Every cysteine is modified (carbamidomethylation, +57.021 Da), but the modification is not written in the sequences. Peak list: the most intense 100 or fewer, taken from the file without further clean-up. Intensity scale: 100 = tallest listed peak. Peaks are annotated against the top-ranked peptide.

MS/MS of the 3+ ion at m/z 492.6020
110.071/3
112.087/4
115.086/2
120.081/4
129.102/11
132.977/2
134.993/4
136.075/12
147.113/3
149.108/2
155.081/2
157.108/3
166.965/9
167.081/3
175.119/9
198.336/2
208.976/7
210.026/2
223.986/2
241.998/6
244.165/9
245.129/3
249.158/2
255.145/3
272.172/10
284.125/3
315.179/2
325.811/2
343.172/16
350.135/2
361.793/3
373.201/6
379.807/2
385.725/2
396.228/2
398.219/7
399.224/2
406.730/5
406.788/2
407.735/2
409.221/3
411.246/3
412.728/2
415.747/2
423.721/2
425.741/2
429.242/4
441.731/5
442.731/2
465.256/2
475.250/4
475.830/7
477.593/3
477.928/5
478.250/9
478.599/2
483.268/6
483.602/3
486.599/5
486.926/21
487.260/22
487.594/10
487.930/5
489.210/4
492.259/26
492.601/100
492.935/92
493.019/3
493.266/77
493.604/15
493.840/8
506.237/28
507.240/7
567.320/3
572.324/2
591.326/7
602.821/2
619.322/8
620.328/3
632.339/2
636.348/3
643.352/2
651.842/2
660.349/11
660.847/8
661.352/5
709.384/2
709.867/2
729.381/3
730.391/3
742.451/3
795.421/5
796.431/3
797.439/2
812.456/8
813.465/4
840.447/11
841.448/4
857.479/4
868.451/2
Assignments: 175.12 [y1 +R]; 272.17 [y2 +P]; 729.38 [y5 +N[+0.9840]WR]; 857.48 [y6 +K]; 429.24 [y6(2+)]; 567.32 [y8(2+) +YI]; 660.35 [y10(2+) +GE]; 343.17 [b3 +RGE]; 506.24 [b4 +Y]; 619.32 [b5 +I]; 602.82 [b9(2+)]; 157.11 [y1-H2O]; 255.15 [y2-NH3]; 411.25 [y3-NH3]; 840.45 [y6-NH3]; 651.84 [y10-NH3(2+)]; 489.21 [b4-NH3]; 315.18 [a3]; 591.33 [a5]; 486.60 [p-H2O(3+)]; 486.93 [p-NH3(3+)]; 492.60 [p(3+)]; 350.14 [int GEY]; 112.09 [imm R-NH3]; 136.08 [imm Y]; 487.26 [p-NH3(3+) M+1]; 487.59 [p-NH3(3+) M+2]; 487.93 [p-NH3(3+) M+3]; 492.94 [p(3+) M+1]; 493.27 [p(3+) M+2]; 493.60 [p(3+) M+3]; 507.24 [b4 M+1]; 620.33 [b5 M+1]; 660.85 [y10(2+) M+1]; 661.35 [y10(2+) M+2]; 730.39 [y5 M+1]; 841.45 [y6-NH3 M+1]
Call: RGEYIKN[+0.9840]WRPR
Estimated confidence: 0.65

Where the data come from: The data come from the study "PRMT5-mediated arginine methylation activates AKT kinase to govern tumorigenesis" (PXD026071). Sample species: Homo sapiens. Sample details: strain: HEK293T; material: cells; genotype: HA-AKT1 overexpression; time: 48 h post transfection; extract: HA immunoprecipitation, AKT1 gel band. The enzyme used for digestion was trypsin. Fragmentation by HCD; spectra measured on Orbitrap Fusion Lumos.